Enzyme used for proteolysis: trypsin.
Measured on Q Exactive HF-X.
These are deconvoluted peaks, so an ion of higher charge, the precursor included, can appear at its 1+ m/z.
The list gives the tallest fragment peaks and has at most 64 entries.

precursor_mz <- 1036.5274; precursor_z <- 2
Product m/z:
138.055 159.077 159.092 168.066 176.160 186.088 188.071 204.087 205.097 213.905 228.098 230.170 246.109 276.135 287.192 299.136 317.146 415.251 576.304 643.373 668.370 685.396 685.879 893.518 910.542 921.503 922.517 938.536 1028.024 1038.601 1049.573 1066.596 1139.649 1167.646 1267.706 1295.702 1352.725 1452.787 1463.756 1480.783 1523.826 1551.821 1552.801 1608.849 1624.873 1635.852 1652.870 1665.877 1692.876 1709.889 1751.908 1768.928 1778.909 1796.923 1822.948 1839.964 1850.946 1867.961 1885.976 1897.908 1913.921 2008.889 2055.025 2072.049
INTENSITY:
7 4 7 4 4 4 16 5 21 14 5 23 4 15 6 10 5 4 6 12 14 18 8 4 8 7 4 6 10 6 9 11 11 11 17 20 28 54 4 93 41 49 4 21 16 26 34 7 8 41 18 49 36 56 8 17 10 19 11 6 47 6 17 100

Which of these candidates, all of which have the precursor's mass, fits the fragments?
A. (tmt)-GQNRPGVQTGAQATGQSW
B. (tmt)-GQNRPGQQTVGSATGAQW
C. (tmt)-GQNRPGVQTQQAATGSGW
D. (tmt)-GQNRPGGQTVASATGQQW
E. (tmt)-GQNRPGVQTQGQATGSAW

Choice E, (tmt)-GQNRPGVQTQGQATGSAW. Matches among the b and y ions: 10 for A, 7 for B, 9 for C, 6 for D and 16 for E.

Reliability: very high
Peak labels: 2072.049 precursor, 1480.783 b12, 1796.923 b16, 1452.787 a12, 1551.821 b13, 1768.928 a16, 1709.889 b15, 1523.826 a13, 1778.909 b16-H2O, 1652.870 b14, 1352.725 b11, 1635.852 b14-NH3, 230.170 tag ion, 205.097 y1, 1295.702 b10, 1867.961 b17, 685.396 b4, 1267.706 a10, 1839.964 a17, 1624.873 a14, 276.135 y2, 668.370 b4-NH3, 1167.646 b9, 1066.596 b8, 1139.649 a9, 1028.024 precursor-NH3²⁺, 1850.946 b17-NH3, 1049.573 b8-NH3, 1692.876 b15-NH3, 910.542 a7, 159.092 Imm-W, 1038.601 a8, 287.192 b1, 938.536 b7, 228.098 int TGS-H2O, 317.146 int ATGS, 415.251 b2, 1463.756 b12-NH3, 246.109 int TGS, 159.077 int TG, 186.088 int QG